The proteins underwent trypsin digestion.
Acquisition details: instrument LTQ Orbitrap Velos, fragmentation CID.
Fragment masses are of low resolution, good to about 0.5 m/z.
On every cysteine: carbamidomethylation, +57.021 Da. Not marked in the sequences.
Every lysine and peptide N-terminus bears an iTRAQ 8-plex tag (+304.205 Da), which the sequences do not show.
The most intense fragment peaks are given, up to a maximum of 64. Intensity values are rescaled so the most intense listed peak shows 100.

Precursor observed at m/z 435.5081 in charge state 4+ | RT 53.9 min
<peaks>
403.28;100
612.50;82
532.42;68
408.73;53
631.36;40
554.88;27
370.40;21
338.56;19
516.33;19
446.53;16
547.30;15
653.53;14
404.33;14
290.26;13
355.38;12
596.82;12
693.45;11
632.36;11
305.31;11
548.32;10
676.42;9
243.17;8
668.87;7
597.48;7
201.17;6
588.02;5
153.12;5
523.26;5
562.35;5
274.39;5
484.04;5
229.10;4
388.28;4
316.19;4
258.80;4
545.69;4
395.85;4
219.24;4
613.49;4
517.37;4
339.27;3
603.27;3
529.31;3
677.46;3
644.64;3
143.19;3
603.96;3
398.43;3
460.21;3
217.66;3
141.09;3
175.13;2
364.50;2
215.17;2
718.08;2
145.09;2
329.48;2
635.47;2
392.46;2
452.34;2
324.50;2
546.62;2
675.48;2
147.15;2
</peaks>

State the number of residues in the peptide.
9 residues long.

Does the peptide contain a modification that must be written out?
No, none.

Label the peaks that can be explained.
175.13 (y1 +R) | 290.26 (y2 +D) | 403.28 (y3 +I) | 516.33 (y4 +L) | 258.80 (y4^2) | 631.36 (y5 +D) | 316.19 (y5^2) | 532.42 (y6^2 +K) | 355.38 (y6^3) | 596.82 (y7^2 +E) | 653.53 (y8^2 +L) | 547.30 (b2 +EL) | 676.42 (b3 +E) | 554.88 (b4^2 +K) | 612.50 (b5^2 +D) | 529.31 (b2-H2O) | 404.33 (y3 isotope) | 517.37 (y4 isotope) | 632.36 (y5 isotope) | 677.46 (b3 isotope)

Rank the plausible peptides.
ELEKDLIDR (0.99)

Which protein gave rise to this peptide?
Pyruvate carboxylase, mitochondrial (Pc, P52873, Rattus norvegicus), residues 989 to 997.

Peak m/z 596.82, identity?
mz=596.82; ion=y7^2; description=the last 7 residues (EKDLIDR), charge 2+

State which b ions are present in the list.
b2, b3, b4 and b5.

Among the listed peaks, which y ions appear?
y1, y2, y3, y4, y5, y6, y7 and y8.